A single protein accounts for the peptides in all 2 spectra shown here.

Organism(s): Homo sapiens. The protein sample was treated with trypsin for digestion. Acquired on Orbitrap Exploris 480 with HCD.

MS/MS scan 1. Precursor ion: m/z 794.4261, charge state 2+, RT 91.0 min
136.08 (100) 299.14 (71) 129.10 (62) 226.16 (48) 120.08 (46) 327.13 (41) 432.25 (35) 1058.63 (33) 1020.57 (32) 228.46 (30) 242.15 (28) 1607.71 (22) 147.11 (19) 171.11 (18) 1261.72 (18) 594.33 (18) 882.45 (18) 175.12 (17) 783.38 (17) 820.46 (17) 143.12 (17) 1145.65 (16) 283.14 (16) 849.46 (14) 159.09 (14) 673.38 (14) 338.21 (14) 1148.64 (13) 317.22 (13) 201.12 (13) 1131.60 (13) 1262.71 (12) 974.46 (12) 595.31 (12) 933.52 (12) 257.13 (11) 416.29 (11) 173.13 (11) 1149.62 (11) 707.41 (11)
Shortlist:
  YYLQSLFQEVGIK [very high]
Identified fragments: 120.08 -> imm(F) | 129.10 -> y1-H2O+ | 136.08 -> imm(Y) | 143.12 -> internal GI-CO | 147.11 -> y1+ | 171.11 -> internal GI | 173.13 -> internal SL-CO | 201.12 -> internal SL | 242.15 -> internal LQ | 299.14 -> a2+ | 317.22 -> y3+ | 327.13 -> b2+ | 416.29 -> y4+ | 673.38 -> y6+ | 820.46 -> y7+ | 933.52 -> y8+ | 1020.57 -> y9+ | 1131.60 -> y10-NH3+ | 1148.64 -> y10+ | 1261.72 -> y11+

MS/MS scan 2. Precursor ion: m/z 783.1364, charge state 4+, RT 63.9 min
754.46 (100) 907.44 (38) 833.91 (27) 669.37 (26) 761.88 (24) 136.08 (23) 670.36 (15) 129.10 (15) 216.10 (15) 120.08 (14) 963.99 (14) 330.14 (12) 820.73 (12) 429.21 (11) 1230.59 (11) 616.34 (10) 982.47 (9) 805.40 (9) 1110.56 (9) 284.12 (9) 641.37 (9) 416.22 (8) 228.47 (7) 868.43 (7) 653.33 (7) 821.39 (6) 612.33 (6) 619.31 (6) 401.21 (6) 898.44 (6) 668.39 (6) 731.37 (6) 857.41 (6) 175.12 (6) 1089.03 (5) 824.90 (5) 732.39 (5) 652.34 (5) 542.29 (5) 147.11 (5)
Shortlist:
  TNNVLQPGESYLFGSPSDIKNHDLSPGSR [very high]
Identified fragments: 120.08 -> imm(F) | 136.08 -> imm(Y) | 175.12 -> y1+ | 216.10 -> b2+ | 284.12 -> internal PGE | 330.14 -> b3+ | 401.21 -> a4+ | 416.22 -> y4+ | 429.21 -> b4+ | 542.29 -> b5+ | 612.33 -> y11++ | 616.34 -> y6+ | 652.34 -> b6-H2O+ | 653.33 -> b6-NH3+ | 731.37 -> y7+ | 761.88 -> y14++ | 805.40 -> y15++ | 820.73 -> y23+++ | 824.90 -> y16-H2O++ | 833.91 -> y16++ | 868.43 -> y8+ | 898.44 -> y17-H2O++ | 907.44 -> y17++ | 963.99 -> y18++ | 982.47 -> y9+ | 1089.03 -> y20++ | 1110.56 -> y10+ | 1230.59 -> y23++

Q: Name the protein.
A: DNA polymerase theta (POLQ, O75417).